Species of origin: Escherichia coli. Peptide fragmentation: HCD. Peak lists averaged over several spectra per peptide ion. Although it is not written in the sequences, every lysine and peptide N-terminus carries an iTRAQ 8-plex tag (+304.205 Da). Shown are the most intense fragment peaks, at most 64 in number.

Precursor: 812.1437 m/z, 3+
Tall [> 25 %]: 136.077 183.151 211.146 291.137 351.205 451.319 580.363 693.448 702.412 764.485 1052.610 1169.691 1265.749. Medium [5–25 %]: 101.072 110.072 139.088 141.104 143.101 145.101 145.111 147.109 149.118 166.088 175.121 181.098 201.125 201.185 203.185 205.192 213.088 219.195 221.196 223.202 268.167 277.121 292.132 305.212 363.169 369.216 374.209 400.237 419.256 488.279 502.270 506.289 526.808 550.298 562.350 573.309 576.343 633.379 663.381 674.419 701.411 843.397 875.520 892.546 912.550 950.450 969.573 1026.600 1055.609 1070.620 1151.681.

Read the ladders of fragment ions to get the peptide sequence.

The precursor at m/z 812.1437, charge 3+, has a neutral mass of 2433.409 Da.

y ladder from the C-terminus, baseline water + proton = 19.018:
y1 451.319: +432.301 = K(+304.21)
y2 580.363: +129.044 = E
y3 693.448: +113.085 = L/I
y4 764.485: +71.037 = A
y5 892.546: +128.061 = Q
y6 1055.609: +163.063 = Y
y8 1265.749: +210.140 = a gap that may be L/I + P (this step gives no order)
From the last y ion to the intact peptide (MH+): 1168.67 = a gap, not read here

The b series is read from the N-terminus and starts from a proton (1.007):
b1 419.256: +418.249 = N with the terminal +304.21
b2 506.289: +87.033 = S
b4 702.412: +196.123 = a gap that may be P + V (this step gives no order)
b6 912.550: +210.138 = a gap that may be L/I + P (this step gives no order)
b7 969.573: +57.023 = G
b8 1070.620: +101.047 = T
b9 1169.691: +99.071 = V

Together the steps give NS{196.123}{210.138}GTV{210.140}YQALEK, with each open stretch written as its mass. L stands for leucine or isoleucine, which have the same mass.

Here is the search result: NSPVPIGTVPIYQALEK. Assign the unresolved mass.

Gap 196.123 -> PV (196.121)
Gap 210.138 -> PI (210.137)
Gap 210.140 -> PI (210.137)
The whole peptide comes to 2433.409 Da, against 2433.409 measured.

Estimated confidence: 99%
Identified fragments: [(702.412, "b4"), (183.151, "internal PI-CO"), (211.146, "internal PI"), (136.077, "immonium Y"), (451.319, "y1"), (1052.610, "b8-H2O"), (1265.749, "y8"), (1169.691, "b9"), (580.363, "y2"), (764.485, "y4"), (693.448, "y3"), (506.289, "b2"), (1070.620, "b8"), (292.132, "internal YQ"), (674.419, "a4"), (419.256, "b1"), (1055.609, "y6"), (268.167, "internal PIG"), (502.270, "internal PIYQ"), (912.550, "b6"), (305.212, "whole tag"), (374.209, "internal PIY"), (573.309, "internal PIYQA"), (562.350, "y2-H2O"), (892.546, "y5"), (969.573, "b7"), (101.072, "immonium Q"), (363.169, "internal YQA"), (369.216, "internal PIGT"), (576.343, "y7-NH3^2+"), (633.379, "y8^2+"), (1151.681, "b9-H2O"), (488.279, "b2-H2O"), (875.520, "y5-NH3"), (201.125, "internal TV")]